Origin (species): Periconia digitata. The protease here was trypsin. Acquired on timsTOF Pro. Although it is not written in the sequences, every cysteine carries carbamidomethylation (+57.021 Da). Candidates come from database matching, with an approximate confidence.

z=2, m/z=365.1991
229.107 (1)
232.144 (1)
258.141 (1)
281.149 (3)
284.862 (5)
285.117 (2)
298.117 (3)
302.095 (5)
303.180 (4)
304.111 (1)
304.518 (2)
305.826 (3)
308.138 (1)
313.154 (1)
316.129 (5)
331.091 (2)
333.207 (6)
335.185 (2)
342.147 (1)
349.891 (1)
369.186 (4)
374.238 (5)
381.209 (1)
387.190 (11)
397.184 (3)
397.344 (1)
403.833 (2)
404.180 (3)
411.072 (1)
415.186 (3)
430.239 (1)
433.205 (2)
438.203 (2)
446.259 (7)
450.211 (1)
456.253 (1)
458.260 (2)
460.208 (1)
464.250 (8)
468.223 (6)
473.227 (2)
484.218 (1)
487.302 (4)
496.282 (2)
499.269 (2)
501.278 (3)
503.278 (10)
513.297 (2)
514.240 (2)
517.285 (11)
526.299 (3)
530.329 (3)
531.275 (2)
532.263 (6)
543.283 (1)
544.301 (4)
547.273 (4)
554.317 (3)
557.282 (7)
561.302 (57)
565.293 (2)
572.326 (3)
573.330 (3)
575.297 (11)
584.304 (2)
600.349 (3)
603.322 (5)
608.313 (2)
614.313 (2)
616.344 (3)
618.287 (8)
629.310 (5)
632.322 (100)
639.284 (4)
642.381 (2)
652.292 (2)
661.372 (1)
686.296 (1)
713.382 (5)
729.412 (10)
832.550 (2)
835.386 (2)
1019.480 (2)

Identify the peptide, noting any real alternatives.
PAPMSVK
Confidence: fairly confident

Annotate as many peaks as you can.
y3: 333.21
b4: 397.18
y4: 464.25
b5: 484.22
y5: 561.30

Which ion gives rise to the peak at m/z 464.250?
The ion at m/z 464.250 is y4, corresponding to the last 4 residues (MSVK), charge 1+.